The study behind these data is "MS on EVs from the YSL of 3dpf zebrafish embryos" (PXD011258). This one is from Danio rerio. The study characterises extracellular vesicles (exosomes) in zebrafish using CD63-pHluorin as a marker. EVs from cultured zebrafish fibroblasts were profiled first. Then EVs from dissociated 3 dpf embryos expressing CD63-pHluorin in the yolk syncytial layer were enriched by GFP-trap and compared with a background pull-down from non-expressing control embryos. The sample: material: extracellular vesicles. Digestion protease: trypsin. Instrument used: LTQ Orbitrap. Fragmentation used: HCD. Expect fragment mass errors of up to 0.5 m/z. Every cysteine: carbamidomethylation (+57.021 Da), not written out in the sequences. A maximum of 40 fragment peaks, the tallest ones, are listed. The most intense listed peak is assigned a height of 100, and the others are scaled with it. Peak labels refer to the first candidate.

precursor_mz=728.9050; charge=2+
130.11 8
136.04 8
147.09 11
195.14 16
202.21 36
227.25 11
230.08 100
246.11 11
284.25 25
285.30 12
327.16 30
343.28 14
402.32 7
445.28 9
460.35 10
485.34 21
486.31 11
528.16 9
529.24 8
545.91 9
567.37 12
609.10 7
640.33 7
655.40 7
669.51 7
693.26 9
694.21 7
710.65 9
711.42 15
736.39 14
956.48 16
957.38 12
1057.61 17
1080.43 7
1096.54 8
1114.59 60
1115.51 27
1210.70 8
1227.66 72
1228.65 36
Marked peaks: {"y1 +K": 147.09, "y2 +V": 246.11, "y4 +TL": 460.35, "y6 +YL": 736.39, "y8 +GY": 956.48, "y9 +T": 1057.61, "y10 +G": 1114.59, "y11 +L": 1227.66, "b2 +TQ": 230.08, "b3 +L": 343.28, "y1-NH3": 130.11, "y10-H2O": 1096.54, "y11-NH3": 1210.70, "y12-H2O(2+)": 669.51, "b10-H2O": 1080.43, "a2": 202.21, "imm(Y)": 136.04, "y8 13C": 957.38, "y10 13C": 1115.51, "y11 13C": 1228.65}
Call: TQLGTGYYLTLVK (prob. 0.99)
Modified residues: none
Calculated monoisotopic mass: 1455.7973 Da
Error: -1.3 ppm
Matched intensity: 66%
Bonds covered: 8 of 12
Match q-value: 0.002
Precursor neutral mass: 1455.795 Da
Residues the ladder does not order: T1-Q2, G6-Y7, Y8-L9, T10-L11